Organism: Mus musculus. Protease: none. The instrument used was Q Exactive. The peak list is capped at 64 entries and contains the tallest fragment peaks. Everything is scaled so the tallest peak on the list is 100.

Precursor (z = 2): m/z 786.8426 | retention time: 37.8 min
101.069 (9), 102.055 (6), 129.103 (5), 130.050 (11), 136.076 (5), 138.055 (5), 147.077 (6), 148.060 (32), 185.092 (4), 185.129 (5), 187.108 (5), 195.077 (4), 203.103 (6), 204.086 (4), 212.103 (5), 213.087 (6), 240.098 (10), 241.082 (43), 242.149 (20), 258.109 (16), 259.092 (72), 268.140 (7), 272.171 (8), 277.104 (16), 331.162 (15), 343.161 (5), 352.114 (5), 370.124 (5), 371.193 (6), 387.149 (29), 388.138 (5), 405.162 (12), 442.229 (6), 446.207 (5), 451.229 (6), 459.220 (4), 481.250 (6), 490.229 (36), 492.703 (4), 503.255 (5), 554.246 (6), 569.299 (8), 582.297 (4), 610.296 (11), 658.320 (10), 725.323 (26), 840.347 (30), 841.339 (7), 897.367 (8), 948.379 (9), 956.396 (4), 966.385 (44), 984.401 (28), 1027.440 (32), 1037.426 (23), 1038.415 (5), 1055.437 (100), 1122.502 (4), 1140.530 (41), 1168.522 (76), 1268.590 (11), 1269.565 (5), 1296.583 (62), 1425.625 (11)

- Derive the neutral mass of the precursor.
  That works out to 1571.671 Da: (m/z − 1.00728) × 2.

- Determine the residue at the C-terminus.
  E = glutamate.

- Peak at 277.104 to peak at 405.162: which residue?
  Peak-to-peak difference 128.058; matches glutamine (Q), residue mass 128.059.

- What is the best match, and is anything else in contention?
  [Gln->pyro-Glu]-QRVNEDDGSALQEE
ID confidence: near certain, 99%

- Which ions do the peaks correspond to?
  1055.437 is b10; 1168.522 is b11; 259.092 is y2-H2O; 1296.583 is b12; 966.385 is b9-H2O; 1140.530 is a11; 1027.440 is a10; 148.060 is y1; 840.347 is b7; 387.149 is y3-H2O; 984.401 is b9; 725.323 is b6; 1037.426 is b10-H2O; 242.149 is LQ internal; 277.104 is y2; 258.109 is QE internal; 405.162 is y3; 130.050 is y1-H2O; 1425.625 is b13; 1268.590 is a12; 610.296 is b5; 240.098 is QE-H2O internal; 101.069 is immonium Q; 897.367 is b8; 268.140 is b2; 371.193 is LQE internal; 102.055 is immonium E; 442.229 is ALQE internal; 481.250 is b4; 388.138 is y3-NH3; 1038.415 is b10-NH3; 343.161 is VNE internal; 185.129 is AL internal; 582.297 is a5; 492.703 is b9 2+

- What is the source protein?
  RIKEN cDNA 5430401F13 gene (5430401F13Rik, E9Q328), residues 22 to 35 (other genes whose proteins hold it: 1).

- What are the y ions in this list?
  y1, y2 and y3.

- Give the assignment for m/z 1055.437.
  You are looking at b10 at m/z 1055.437, which corresponds to the first 10 residues (QRVNEDDGSA), charge 1+.